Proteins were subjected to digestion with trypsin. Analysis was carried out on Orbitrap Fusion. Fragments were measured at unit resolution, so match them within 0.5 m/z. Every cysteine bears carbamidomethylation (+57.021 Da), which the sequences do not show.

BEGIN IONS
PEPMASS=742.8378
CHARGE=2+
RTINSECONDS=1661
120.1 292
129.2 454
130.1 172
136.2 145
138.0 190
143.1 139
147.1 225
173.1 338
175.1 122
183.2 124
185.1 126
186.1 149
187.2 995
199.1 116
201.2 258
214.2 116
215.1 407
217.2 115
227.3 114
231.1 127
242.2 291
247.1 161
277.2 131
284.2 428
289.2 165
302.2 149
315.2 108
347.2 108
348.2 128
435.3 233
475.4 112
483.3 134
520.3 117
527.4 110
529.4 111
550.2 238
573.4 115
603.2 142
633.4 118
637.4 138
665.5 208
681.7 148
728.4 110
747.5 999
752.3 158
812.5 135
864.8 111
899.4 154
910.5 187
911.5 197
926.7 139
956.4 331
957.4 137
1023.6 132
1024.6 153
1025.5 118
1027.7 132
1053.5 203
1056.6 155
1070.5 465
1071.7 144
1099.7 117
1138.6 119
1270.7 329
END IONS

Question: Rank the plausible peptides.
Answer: TISINGSFDDCQK, 99%

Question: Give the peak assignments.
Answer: 120.1 [imm(F)], 129.2 [y1-H2O], 147.1 [y1], 187.2 [a2], 215.1 [b2], 284.2 [b3-H2O], 302.2 [b3], 435.3 [y3], 529.4 [b5], 550.2 [y4], 665.5 [y5], 812.5 [y6], 899.4 [y7], 956.4 [y8], 957.4 [y8 13C], 1053.5 [y9-NH3], 1070.5 [y9], 1270.7 [y11]